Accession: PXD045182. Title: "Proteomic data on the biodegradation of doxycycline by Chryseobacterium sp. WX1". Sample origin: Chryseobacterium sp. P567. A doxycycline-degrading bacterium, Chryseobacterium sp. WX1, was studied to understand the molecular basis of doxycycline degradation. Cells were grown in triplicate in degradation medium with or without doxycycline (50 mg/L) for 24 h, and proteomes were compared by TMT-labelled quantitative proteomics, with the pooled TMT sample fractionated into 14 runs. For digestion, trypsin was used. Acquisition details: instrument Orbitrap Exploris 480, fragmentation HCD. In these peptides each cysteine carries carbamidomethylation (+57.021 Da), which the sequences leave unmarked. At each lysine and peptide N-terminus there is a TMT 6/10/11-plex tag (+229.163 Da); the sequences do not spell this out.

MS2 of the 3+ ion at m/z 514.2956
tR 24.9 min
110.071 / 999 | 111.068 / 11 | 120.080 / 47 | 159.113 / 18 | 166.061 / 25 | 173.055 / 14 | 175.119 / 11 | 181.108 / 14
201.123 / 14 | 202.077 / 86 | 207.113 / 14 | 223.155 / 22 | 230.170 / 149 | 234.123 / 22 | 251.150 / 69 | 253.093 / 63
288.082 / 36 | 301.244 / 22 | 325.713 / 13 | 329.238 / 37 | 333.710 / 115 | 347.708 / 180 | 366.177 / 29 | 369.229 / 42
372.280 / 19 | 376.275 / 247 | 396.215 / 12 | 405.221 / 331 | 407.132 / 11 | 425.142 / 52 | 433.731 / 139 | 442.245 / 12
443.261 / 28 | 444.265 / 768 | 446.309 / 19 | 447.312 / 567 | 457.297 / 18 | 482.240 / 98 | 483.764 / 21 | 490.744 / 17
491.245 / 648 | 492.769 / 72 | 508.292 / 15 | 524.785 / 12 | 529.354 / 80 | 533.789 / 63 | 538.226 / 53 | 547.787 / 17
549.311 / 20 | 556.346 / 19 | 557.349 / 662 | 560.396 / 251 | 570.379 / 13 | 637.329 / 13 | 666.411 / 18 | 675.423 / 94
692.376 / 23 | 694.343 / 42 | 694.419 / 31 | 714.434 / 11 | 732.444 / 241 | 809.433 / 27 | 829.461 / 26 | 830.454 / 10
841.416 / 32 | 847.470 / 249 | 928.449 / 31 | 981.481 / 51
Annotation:
* 110.071 = H immonium
* 173.055 = DG internal
* 223.155 = LH-CO internal
* 230.170 = intact tag
* 251.150 = LH internal
* 253.093 = HD internal
* 288.082 = DGD internal
* 301.244 = a1
* 329.238 = b1
* 347.708 = b4++
* 366.177 = DLH internal
* 376.275 = y1
* 396.215 = b5-H2O++
* 405.221 = b5++
* 425.142 = HDGD internal
* 433.731 = b6++
* 444.265 = b2
* 447.312 = y2
* 482.240 = b7-H2O++
* 483.764 = y7-H2O++
* 491.245 = b7++
* 492.769 = y7++
* 508.292 = prec-H2O+++
* 529.354 = a3
* 547.787 = b8++
* 549.311 = y8++
* 557.349 = b3
* 560.396 = y3
* 675.423 = y4
* 714.434 = y5-H2O
* 732.444 = y5
* 809.433 = b5
* 829.461 = y6-H2O
* 847.470 = y6
* 981.481 = b7
First choice: VDLHDGDIAK
How sure: high, 99%
Mods: only the fixed ones
Chemical formula: C62[13C]8H115N15[15N]2O21
Monoisotopic mass: 1539.8663 Da
Error: -0.8 ppm
Backbone bonds with an ion: 9 of 9
Protein: S-adenosylmethionine synthase (metK, A0A411DNV9)
Protein positions: 340-349
Observed mass: 1539.865 Da